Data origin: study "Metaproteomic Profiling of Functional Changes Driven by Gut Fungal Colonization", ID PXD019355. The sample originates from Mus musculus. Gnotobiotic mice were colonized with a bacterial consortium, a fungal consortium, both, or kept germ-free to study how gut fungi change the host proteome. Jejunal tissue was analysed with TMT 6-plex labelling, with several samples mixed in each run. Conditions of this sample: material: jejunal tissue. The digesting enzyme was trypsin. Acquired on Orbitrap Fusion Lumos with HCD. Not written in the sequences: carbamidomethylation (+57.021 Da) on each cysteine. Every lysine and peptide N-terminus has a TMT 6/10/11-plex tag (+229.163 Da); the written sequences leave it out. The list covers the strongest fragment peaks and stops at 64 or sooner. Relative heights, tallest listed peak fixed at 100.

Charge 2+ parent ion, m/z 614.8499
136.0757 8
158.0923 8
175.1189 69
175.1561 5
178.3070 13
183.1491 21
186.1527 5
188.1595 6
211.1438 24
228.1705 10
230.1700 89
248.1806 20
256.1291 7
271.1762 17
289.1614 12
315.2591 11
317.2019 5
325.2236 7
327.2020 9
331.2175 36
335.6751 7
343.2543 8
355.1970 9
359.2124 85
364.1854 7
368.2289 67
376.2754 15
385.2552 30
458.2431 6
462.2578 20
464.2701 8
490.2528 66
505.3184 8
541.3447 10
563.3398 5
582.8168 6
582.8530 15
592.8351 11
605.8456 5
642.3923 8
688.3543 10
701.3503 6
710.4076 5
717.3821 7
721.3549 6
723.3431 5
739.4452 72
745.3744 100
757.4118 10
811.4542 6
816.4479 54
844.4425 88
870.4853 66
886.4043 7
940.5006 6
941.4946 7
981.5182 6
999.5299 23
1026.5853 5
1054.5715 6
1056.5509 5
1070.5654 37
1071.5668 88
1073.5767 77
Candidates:
1. EMPTGVPLR (99%)
Mods: only the fixed ones
Calculated monoisotopic mass: 1227.6848 Da
Mass error: +0.3 ppm
Share of listed intensity explained: 66%
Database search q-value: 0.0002
Source protein: Diamine oxidase [copper-containing] (Aoc1, Q8JZQ5)
Protein positions: 420-428
Assigned peaks: {"y1-NH3": 158.0923, "y1": 175.1189, "internal PL-CO": 183.1491, "internal PL": 211.1438, "cleaved tag": 230.1700, "internal PTG": 256.1291, "y5^2": 271.1762, "a1": 331.2175, "internal PTGV": 355.1970, "b1": 359.2124, "y3-NH3": 368.2289, "y3": 385.2552, "a2": 462.2578, "b2": 490.2528, "y5": 541.3447, "p-H2O^2": 605.8456, "y6": 642.3923, "b4": 688.3543, "a5": 717.3821, "y7": 739.4452, "b5": 745.3744, "a6": 816.4479, "b6": 844.4425, "y8": 870.4853, "b7": 941.4946, "a8": 1026.5853, "b8": 1054.5715}